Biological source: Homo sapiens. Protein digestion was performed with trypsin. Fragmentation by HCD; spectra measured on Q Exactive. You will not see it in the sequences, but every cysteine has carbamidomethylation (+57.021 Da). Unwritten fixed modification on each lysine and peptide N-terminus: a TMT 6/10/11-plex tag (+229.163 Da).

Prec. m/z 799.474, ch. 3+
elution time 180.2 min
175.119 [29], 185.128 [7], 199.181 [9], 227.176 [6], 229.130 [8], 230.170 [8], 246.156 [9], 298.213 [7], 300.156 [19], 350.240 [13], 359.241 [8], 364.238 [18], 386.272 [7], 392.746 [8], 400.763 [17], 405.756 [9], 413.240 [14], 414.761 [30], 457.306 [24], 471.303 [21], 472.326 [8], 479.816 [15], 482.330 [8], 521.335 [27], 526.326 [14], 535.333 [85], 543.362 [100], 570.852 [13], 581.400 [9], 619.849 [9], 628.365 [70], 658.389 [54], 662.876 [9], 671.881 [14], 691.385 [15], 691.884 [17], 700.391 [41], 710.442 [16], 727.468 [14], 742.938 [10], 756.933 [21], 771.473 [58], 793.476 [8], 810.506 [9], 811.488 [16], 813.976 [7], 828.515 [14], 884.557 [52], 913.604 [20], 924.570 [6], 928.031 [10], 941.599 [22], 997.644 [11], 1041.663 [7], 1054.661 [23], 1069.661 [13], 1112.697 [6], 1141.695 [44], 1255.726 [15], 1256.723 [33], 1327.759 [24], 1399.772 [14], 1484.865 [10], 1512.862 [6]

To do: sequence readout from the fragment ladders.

Neutral mass 2395.400 Da (precursor m/z 799.474, 3+).

Start at 19.018 (water plus a proton) and follow the y series from the C-terminus:
y1 175.119: +156.101 = R
y2 246.156: +71.037 = A
y3 359.241: +113.085 = L/I
y4 472.326: +113.085 = L/I
y5 543.362: +71.036 = A
y6 658.389: +115.027 = D
y7 771.473: +113.084 = L/I
y8 884.557: +113.084 = L/I
y9 997.644: +113.087 = L/I
y10 1054.661: +57.017 = G
y11 1141.695: +87.034 = S
y12 1256.723: +115.028 = D
y13 1327.759: +71.036 = A
Delta (MH+ - last y): 1068.65 = an unresolved gap

Here is the b series, read from the N-terminus and starting from a proton (1.007):
b1 386.272: +385.265 = R with the terminal +229.16
b 727.468: +341.196 = an unresolved gap
b 828.515: +101.047 = T
b 941.599: +113.084 = L/I
b 1069.661: +128.062 = Q
b 1255.726: +186.065 = perhaps W, or A + D, or E + G (order unknown)
b 1399.772: +144.046 = perhaps G + S (order unknown)
b 1512.862: +113.090 = L/I

These steps get as far as R<341.196>TLQADSGLLLDALLAR, leaving the gaps open. L is written for L/I.

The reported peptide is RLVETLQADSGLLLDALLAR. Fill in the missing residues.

Gap 341.196 -> LVE (341.195)
Calculated mass 2395.400 Da; observed 2395.400 Da.

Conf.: 0.99
Assigned peaks: 175.119 -> y1; 185.128 -> AL internal; 199.181 -> LL-28 internal; 227.176 -> LL internal; 229.130 -> y2-17; 230.170 -> whole tag; 246.156 -> y2; 298.213 -> ALL internal; 300.156 -> LDA internal; 359.241 -> y3; 364.238 -> b4^2+; 386.272 -> b1; 405.756 -> b5-18^2+; 413.240 -> LLDA internal; 414.761 -> b5^2+; 471.303 -> b6^2+; 472.326 -> y4; 482.330 -> b2-17; 535.333 -> b7^2+; 543.362 -> y5; 570.852 -> b8^2+; 581.400 -> b3-17; 619.849 -> b9-17^2+; 628.365 -> b9^2+; 658.389 -> y6; 662.876 -> b10-18^2+; 671.881 -> b10^2+; 691.385 -> b11-18^2+; 691.884 -> b11-17^2+; 700.391 -> b11^2+; 710.442 -> b4-17; 727.468 -> b4; 756.933 -> b12^2+; 771.473 -> y7; 793.476 -> precursor-18^3+; 810.506 -> b5-18; 811.488 -> b5-17; 828.515 -> b5; 884.557 -> y8; 913.604 -> a6; 924.570 -> b6-17; 941.599 -> b6; 997.644 -> y9; 1041.663 -> a7; 1054.661 -> y10; 1069.661 -> b7; 1141.695 -> y11; 1255.726 -> b9; 1256.723 -> y12; 1327.759 -> y13; 1399.772 -> b11; 1484.865 -> a12; 1512.862 -> b12